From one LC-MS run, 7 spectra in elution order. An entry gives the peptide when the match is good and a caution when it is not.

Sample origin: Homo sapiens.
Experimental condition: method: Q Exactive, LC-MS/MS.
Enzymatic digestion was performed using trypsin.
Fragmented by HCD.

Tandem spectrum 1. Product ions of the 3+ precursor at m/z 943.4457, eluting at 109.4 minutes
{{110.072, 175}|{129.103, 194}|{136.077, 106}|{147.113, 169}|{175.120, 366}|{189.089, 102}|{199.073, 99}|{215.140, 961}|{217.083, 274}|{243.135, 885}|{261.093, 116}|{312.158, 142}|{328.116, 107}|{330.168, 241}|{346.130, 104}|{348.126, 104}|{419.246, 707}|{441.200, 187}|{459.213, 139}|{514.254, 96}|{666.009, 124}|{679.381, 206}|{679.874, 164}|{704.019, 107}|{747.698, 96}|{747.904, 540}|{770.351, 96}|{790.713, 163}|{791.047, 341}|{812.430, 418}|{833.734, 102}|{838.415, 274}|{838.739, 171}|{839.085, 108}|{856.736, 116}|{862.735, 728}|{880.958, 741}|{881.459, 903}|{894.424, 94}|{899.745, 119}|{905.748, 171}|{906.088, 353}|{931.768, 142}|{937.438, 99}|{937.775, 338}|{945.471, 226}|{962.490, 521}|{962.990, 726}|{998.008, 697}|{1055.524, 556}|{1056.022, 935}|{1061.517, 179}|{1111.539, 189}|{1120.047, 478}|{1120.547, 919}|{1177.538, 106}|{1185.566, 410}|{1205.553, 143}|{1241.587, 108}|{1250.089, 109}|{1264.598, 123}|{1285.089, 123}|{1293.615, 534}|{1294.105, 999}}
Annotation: 1294.105 [y(21)++ M+1]; 215.140 [a(2)]; 1056.022 [y(17)++ M+1]; 1120.547 [y(18)++ M+1]; 881.459 [y(14)++ M+1]; 243.135 [b(2)]; 880.958 [y(14)++]; 862.735 [y(21)+++]; 962.990 [y(15)++ M+1]; 419.246 [y(3)]; 998.008 [y(16)++]; 1055.524 [y(17)++]; 747.904 [y(12)++]; 1293.615 [y(21)++]; 962.490 [y(15)++]; 1120.047 [y(18)++]; 812.430 [y(13)++]; 1185.566 [y(19)++]; 175.120 [y(1)]; 906.088 [y(22)+++ M+1]; 937.775 [parent-NH3+++]; 217.083 [internal-ES]; 330.168 [b(3)]; 679.381 [y(11)++]; 1111.539 [y(18)-NH3++]; 441.200 [b(4)-H2O]; 110.072 [imm H]; 905.748 [y(22)+++]; 1205.553 [b(20)++]; 312.158 [b(3)-H2O]; 459.213 [b(4)]; 1285.089 [y(21)-NH3++]; 261.093 [internal-EM]; 1250.089 [y(20)++]; 1241.587 [y(20)-NH3++]; 136.077 [imm Y]; 348.126 [internal-SEM]; 189.089 [internal-ES-CO]; 937.438 [parent-H2O+++]; 199.073 [internal-ES-H2O]
Possible identities:
  LESEMEDAYHEHQANLLRQDLMR 99%

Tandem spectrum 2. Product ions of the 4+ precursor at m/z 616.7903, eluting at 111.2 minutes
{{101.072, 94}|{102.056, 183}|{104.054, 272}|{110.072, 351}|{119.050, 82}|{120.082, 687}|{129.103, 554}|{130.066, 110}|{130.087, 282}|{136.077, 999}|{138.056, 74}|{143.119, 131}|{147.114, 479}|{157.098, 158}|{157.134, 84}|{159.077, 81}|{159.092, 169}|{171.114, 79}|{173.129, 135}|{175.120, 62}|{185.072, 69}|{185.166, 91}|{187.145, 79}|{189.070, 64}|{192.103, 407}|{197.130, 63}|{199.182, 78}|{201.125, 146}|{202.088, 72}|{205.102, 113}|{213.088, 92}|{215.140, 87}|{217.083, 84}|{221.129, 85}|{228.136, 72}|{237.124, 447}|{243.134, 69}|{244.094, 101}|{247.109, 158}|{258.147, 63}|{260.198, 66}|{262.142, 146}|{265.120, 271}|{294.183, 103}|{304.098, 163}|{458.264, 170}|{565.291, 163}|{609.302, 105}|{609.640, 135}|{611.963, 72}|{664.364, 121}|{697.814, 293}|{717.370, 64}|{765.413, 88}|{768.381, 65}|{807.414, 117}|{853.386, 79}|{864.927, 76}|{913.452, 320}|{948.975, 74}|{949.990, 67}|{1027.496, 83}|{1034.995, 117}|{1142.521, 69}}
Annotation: 136.077 [imm Y]; 120.082 [imm F]; 129.103 [y(1)-H2O]; 147.114 [y(1)]; 237.124 [a(2)]; 913.452 [y(14)++]; 130.087 [y(1)-NH3]; 104.054 [imm M]; 265.120 [b(2)]; 102.056 [imm E]; 159.092 [imm W]; 304.098 [internal-MGD]; 247.109 [b(2)-H2O]; 609.640 [y(14)+++ M+1]; 807.414 [y(12)++]; 1034.995 [y(17)++]; 609.302 [y(14)+++]; 294.183 [y(2)]; 244.094 [internal-NE]; 101.072 [imm Q]; 213.088 [internal-PD]; 864.927 [y(13)++]; 948.975 [y(15)++]; 228.136 [internal-LN]; 1142.521 [y(19)-NH3++]; 717.370 [y(11)-NH3++]; 189.070 [internal-MG]; 258.147 [internal-EK]
Possible identities:
  YTMGDAPDYDRSQWLNEKFK 90%

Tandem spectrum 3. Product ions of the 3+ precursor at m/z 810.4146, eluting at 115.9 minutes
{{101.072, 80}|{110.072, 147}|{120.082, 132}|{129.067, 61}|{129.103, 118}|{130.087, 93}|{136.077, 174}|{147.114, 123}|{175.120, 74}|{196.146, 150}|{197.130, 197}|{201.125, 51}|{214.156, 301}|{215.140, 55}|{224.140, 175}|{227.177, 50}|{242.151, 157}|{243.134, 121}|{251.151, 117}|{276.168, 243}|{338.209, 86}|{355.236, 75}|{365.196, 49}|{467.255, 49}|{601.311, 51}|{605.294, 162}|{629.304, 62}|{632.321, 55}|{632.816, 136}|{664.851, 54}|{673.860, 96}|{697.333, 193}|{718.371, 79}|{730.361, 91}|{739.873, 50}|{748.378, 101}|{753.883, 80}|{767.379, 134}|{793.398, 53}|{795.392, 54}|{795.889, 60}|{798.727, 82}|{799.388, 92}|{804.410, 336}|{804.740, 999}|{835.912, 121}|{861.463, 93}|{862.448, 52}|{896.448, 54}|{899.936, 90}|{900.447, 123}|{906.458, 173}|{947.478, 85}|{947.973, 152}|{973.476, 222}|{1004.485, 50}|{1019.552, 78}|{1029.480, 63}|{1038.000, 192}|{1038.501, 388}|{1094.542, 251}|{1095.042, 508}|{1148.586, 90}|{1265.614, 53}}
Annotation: 804.740 [parent-NH3+++]; 1095.042 [y(18)++ M+1]; 1038.501 [y(17)++ M+1]; 804.410 [parent-H2O+++]; 214.156 [a(2)]; 1094.542 [y(18)++]; 276.168 [y(2)]; 973.476 [y(16)++]; 197.130 [internal-LT-H2O]; 697.333 [b(11)-NH3++]; 1038.000 [y(17)++]; 224.140 [b(2)-H2O]; 906.458 [y(8)]; 605.294 [y(5)]; 242.151 [b(2)]; 110.072 [imm H]; 632.816 [b(10)-NH3++]; 767.379 [y(13)++]; 120.082 [imm F]; 243.134 [internal-IE]; 835.912 [y(14)++]; 899.936 [y(15)++]; 1148.586 [y(10)]; 338.209 [b(3)-NH3]; 101.072 [a(1)]; 718.371 [y(6)]; 1019.552 [y(9)]; 355.236 [b(3)]; 175.120 [y(1)]; 1029.480 [y(17)-NH3++]; 215.140 [internal-LT]; 632.321 [b(10)-H2O++]; 201.125 [internal-SL]; 227.177 [internal-LI]; 467.255 [b(4)-NH3]
Possible identities:
  QLIEFQHRNDELTSLAEETR 99%

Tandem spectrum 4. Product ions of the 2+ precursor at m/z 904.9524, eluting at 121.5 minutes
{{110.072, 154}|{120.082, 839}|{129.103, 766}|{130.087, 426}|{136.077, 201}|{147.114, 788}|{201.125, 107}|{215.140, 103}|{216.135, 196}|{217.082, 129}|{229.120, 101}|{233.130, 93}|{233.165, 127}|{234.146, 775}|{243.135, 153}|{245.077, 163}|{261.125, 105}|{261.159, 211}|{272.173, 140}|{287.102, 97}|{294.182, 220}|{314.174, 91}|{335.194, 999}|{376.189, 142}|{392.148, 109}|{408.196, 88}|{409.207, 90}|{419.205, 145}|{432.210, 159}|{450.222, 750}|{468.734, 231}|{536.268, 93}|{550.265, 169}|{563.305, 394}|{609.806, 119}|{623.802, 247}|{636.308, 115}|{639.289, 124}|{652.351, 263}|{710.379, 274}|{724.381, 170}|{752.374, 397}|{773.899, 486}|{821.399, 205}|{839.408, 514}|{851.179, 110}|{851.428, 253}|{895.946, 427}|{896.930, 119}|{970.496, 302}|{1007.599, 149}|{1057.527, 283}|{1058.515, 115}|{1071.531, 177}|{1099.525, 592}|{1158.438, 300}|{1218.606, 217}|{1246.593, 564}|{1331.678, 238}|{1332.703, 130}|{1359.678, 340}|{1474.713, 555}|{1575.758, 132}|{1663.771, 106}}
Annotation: 335.194 [y(3)]; 120.082 [imm F]; 147.114 [y(1)]; 234.146 [y(2)]; 129.103 [y(1)-H2O]; 450.222 [y(4)]; 1099.525 [b(9)]; 1246.593 [b(10)]; 1474.713 [b(12)]; 839.408 [b(7)]; 773.899 [y(13)++]; 895.946 [parent-H2O++]; 130.087 [y(1)-NH3]; 752.374 [b(6)]; 563.305 [y(5)]; 1359.678 [b(11)]; 970.496 [y(8)]; 1057.527 [y(9)]; 710.379 [y(6)]; 623.802 [b(10)++]; 1331.678 [a(11)]; 468.734 [b(8)++]; 1218.606 [a(10)]; 261.159 [internal-FI]; 821.399 [b(7)-H2O]; 136.077 [imm Y]; 216.135 [y(2)-H2O]; 1071.531 [a(9)]; 724.381 [a(6)]; 550.265 [b(9)++]; 432.210 [y(4)-H2O]; 419.205 [b(3)]; 376.189 [internal-FIN[+0.9840]]; 1575.758 [b(13)]; 217.082 [internal-N[+0.9840]T]; 233.165 [internal-FI-CO]; 639.289 [b(5)]; 636.308 [internal-PYFIN[+0.9840]]; 201.125 [internal-IS]; 261.125 [internal-PY]; 229.120 [internal-IN[+0.9840]]; 233.130 [internal-PY-CO]; 408.196 [internal-PYF]
Possible identities:
  FDRGYISPYFIN[+0.9840]TSK 99%

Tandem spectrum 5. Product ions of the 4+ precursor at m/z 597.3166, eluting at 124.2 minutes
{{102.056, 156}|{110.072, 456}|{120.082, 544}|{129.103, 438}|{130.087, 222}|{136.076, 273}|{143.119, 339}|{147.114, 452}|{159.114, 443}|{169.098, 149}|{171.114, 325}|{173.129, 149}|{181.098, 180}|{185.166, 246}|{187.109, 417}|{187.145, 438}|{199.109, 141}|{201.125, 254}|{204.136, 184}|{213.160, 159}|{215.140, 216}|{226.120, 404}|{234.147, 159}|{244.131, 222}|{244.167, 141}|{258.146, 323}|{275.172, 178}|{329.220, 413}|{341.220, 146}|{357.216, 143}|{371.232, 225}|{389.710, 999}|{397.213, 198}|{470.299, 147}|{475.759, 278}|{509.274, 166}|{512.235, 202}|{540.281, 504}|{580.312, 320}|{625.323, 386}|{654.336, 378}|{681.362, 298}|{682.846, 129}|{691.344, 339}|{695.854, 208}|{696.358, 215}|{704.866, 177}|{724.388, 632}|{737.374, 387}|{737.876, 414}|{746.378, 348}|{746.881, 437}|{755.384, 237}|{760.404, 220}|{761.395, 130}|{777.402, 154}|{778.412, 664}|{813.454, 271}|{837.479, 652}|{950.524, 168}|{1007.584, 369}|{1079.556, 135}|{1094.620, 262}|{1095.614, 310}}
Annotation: 389.710 [y(8)++]; 778.412 [y(8)]; 120.082 [imm F]; 540.281 [b(9)++]; 110.072 [imm H]; 147.114 [y(1)]; 187.145 [a(2)]; 129.103 [y(1)-H2O]; 746.881 [b(13)-H2O++ M+1]; 187.109 [y(2)-NH3]; 654.336 [b(11)++]; 746.378 [b(13)-H2O++]; 171.114 [internal-PT-CO]; 258.146 [y(3)-NH3]; 580.312 [y(6)]; 681.362 [y(7)]; 475.759 [b(8)++]; 813.454 [b(7)]; 201.125 [internal-TV]; 185.166 [internal-IV-CO]; 755.384 [b(13)++]; 130.087 [y(1)-NH3]; 760.404 [y(8)-H2O]; 215.140 [b(2)]; 696.358 [b(12)-H2O++ M+1]; 695.854 [b(12)-H2O++]; 204.136 [y(2)]; 181.098 [internal-PT-H2O]; 275.172 [y(3)]; 704.866 [b(12)++]; 509.274 [y(5)]; 213.160 [internal-IV]; 102.056 [imm E]; 173.129 [internal-TV-CO]; 199.109 [internal-PT]; 1079.556 [b(9)]; 761.395 [y(8)-NH3]
Possible identities:
  TIDDRIVHELN[+0.9840]TTVPTASFAGK 99%

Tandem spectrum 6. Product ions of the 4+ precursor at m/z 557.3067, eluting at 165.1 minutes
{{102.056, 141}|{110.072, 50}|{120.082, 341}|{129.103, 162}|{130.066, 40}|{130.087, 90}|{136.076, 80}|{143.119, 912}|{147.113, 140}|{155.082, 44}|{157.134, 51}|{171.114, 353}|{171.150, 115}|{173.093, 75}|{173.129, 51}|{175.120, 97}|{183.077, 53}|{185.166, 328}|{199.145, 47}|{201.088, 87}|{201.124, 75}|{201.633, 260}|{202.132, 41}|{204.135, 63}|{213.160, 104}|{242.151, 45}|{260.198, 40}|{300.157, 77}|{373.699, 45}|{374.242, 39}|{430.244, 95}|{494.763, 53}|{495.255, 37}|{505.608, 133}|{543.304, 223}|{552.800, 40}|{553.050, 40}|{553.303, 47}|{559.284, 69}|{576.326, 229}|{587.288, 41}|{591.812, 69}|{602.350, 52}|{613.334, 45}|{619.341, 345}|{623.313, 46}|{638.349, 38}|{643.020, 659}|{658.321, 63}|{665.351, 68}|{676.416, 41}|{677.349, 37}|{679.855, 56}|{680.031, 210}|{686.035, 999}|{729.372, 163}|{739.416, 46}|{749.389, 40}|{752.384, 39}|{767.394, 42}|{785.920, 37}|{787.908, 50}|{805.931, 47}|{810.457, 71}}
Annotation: 686.035 [y(18)+++]; 143.119 [a(2)]; 643.020 [y(17)+++]; 171.114 [b(2)]; 619.341 [y(16)+++]; 185.166 [internal-VL-CO]; 201.633 [y(3)++]; 576.326 [y(15)+++]; 543.304 [y(14)+++]; 729.372 [y(7)-NH3]; 102.056 [imm E]; 505.608 [y(13)+++]; 213.160 [internal-VL]; 175.120 [y(1)]; 430.244 [y(8)++]; 201.088 [internal-EA]; 300.157 [b(3)]; 173.093 [internal-EA-CO]; 559.284 [y(10)++]; 679.855 [y(12)++]; 494.763 [y(9)++]; 183.077 [internal-EA-H2O]; 805.931 [y(14)-NH3++]; 553.303 [parent-NH3++++ M+1]; 623.313 [y(11)++]; 242.151 [internal-LQ]; 373.699 [y(7)++]; 587.288 [y(5)-NH3]; 749.389 [y(13)-NH3++]; 553.050 [parent-NH3++++]; 552.800 [parent-H2O++++]
Possible identities:
  GLEAEVLRLQEELAASDRAR 99%

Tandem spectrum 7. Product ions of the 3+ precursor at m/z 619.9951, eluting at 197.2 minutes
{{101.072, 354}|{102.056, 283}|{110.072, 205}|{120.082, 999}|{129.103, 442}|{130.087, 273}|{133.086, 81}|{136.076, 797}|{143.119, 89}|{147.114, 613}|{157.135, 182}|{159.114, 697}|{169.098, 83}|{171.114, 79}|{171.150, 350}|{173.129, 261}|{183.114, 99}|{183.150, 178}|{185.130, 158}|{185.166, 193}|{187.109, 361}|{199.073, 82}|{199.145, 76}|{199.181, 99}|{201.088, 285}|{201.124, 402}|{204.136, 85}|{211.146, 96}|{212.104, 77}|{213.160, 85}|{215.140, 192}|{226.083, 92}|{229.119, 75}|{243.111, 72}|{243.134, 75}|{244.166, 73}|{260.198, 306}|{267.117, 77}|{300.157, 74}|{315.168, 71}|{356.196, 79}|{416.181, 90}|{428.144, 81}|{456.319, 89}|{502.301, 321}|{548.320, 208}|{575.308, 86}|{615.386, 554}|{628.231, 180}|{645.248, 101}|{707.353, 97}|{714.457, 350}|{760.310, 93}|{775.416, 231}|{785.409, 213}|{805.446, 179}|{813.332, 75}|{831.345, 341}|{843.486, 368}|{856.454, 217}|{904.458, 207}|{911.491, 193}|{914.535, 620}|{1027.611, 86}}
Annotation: 159.114 [a(2)]; 914.535 [y(8)]; 147.114 [y(1)]; 615.386 [y(5)]; 129.103 [y(1)-H2O]; 187.109 [b(2)]; 101.072 [imm Q]; 714.457 [y(6)]; 831.345 [b(8)]; 502.301 [y(4)]; 260.198 [y(2)]; 102.056 [imm E]; 130.087 [y(1)-NH3]; 760.310 [b(7)]; 1027.611 [y(9)]; 169.098 [b(2)-H2O]; 356.196 [internal-LNQ]; 300.157 [internal-AEV]; 315.168 [b(3)]
Possible identities:
  SVQN[+0.9840]DSQAIAEVLNQLK 55%
  SVQNDSQ[+0.9840]AIAEVLNQLK 35%